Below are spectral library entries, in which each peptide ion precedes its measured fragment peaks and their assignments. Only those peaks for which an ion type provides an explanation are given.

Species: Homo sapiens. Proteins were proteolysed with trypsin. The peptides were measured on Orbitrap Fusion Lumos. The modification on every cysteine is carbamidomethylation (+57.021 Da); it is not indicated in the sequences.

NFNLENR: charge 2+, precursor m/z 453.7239
102.05 120 immonium E
120.08 631 immonium F
175.12 221 y1
234.12 672 a2
245.09 107 b2-NH3
262.12 184 b2
289.16 255 y2
418.20 225 y3
531.29 325 y4
628.31 238 y5-NH3
645.33 999 y5
Confidence in the match: 99%